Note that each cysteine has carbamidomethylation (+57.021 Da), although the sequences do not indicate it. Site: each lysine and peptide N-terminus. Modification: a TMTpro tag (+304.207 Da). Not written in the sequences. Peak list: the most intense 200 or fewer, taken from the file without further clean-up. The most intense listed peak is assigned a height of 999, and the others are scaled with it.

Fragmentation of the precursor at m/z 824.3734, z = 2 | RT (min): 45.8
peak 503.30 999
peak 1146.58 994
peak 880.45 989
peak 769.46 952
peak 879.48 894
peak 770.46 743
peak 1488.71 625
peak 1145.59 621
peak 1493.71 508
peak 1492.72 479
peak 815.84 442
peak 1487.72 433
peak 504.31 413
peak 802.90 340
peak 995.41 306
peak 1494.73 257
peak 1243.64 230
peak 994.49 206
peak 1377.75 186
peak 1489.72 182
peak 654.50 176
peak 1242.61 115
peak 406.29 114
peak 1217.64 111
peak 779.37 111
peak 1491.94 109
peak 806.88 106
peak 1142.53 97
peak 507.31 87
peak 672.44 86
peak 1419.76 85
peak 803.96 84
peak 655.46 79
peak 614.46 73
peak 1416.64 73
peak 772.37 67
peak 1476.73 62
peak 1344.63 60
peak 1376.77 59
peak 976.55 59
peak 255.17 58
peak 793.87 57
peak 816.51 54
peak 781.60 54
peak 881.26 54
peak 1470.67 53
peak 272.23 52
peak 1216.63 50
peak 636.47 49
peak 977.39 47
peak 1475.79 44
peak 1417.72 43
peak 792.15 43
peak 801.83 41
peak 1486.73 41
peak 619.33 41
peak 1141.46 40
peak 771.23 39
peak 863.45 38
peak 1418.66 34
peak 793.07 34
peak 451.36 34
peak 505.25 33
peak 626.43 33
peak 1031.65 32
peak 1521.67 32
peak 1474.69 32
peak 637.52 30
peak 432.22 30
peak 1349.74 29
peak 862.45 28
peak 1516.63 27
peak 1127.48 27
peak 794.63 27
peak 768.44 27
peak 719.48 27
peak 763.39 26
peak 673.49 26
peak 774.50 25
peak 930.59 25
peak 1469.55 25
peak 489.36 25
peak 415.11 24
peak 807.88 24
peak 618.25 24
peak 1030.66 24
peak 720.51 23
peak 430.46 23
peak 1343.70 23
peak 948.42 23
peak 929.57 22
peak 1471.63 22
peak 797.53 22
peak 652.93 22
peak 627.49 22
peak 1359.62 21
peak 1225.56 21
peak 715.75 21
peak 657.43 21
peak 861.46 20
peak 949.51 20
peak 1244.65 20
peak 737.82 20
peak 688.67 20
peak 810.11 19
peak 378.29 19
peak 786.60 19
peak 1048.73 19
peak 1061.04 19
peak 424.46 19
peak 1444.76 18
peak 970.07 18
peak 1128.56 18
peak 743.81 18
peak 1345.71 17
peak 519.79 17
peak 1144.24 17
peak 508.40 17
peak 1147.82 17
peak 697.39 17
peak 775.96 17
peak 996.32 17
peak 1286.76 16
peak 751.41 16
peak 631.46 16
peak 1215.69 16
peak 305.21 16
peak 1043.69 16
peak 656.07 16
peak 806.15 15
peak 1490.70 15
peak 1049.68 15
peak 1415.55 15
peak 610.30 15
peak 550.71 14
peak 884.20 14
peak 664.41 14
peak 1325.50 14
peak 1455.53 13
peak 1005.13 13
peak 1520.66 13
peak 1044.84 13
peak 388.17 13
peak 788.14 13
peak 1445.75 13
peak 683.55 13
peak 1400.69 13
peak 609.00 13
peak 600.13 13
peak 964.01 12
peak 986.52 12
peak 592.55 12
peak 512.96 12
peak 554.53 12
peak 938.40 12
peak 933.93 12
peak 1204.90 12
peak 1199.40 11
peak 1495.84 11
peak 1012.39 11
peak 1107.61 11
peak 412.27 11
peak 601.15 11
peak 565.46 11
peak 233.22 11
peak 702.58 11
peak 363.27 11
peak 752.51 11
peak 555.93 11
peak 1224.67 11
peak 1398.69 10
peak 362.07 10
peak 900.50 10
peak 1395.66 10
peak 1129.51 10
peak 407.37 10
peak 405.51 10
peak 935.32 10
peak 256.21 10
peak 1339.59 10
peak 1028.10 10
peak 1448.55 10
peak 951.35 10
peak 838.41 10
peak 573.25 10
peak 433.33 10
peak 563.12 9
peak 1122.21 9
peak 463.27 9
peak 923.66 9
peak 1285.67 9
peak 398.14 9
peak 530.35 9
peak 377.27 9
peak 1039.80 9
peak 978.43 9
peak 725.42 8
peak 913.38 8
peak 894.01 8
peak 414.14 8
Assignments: 503.30 -> y4; 769.46 -> b4; 879.48 -> y7; 1145.59 -> b7; 815.84 -> p-H2O^2+; 504.31 -> y4 isotope; 994.49 -> y8; 654.50 -> b3; 1242.61 -> y10; 406.29 -> b1; 507.31 -> b2; 655.46 -> b3 isotope; 1376.77 -> b9; 255.17 -> y2-NH3; 272.23 -> y2; 1216.63 -> b8; 636.47 -> b3-H2O; 1141.46 -> y9; 626.43 -> a3; 432.22 -> y3; 862.45 -> y7-NH3; 719.48 -> y6; 489.36 -> b2-H2O; 1030.66 -> b6; 929.57 -> b5; 1359.62 -> b9-NH3; 1225.56 -> y10-NH3; 861.46 -> y7-H2O; 508.40 -> b2 isotope; 407.37 -> b1 isotope; 433.33 -> y3 isotope
Suggested sequence: TTFN[Deamidated]CTDACPR (prob. 99%)
Chemical formula: C61[13C]7H107N17[15N]2O24S2 | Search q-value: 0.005 | Observed mass: 1646.732 Da | Order not shown by the fragments: P10-R11

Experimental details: Organism: Streptomyces venezuelae. The sample: strain: NRRL B-65442; material: mycelium from agar colonies; time: 5 days; mixed channels: wild type and mtrA deletion, each on MYM agar and R2YE agar; genome: NZ_CP018074.1. The peptides result from digestion with trypsin. Instrument = Orbitrap Eclipse; fragmentation = CID. Fragment masses are of low resolution, good to about 0.5 m/z.